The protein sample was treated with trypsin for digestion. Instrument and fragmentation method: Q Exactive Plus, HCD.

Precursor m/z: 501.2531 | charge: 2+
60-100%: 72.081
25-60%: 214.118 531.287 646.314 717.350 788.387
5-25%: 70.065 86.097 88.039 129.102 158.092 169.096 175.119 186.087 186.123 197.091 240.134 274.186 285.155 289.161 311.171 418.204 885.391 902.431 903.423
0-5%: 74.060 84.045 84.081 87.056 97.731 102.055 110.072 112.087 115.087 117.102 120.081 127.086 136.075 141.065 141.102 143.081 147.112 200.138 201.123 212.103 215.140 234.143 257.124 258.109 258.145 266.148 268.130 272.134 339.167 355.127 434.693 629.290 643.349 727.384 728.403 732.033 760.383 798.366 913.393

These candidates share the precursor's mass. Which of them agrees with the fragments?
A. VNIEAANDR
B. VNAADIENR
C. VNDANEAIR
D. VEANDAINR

Answer: B (VNAADIENR). Tally of matched b and y ions: 4 for A, 11 for B, 4 for C and 3 for D.

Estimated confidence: 99%
Ions assigned: 175.119 (y1) | 289.161 (y2) | 418.204 (y3) | 531.287 (y4) | 266.148 (y4²⁺) | 646.314 (y5) | 717.350 (y6) | 788.387 (y7) | 902.431 (y8) | 214.118 (b2) | 285.155 (b3) | 158.092 (y1-NH3) | 272.134 (y2-NH3) | 629.290 (y5-NH3) | 197.091 (b2-NH3) | 268.130 (b3-NH3) | 339.167 (b4-NH3) | 186.123 (a2) | 115.087 (internal AA-CO) | 143.081 (internal AA) | 186.087 (internal NA) | 257.124 (internal NAA) | 258.109 (internal AAD) | 72.081 (immonium V) | 84.045 (immonium E-H2O) | 86.097 (immonium L/I) | 87.056 (immonium N) | 88.039 (immonium D) | 102.055 (immonium E) | 112.087 (immonium R-NH3)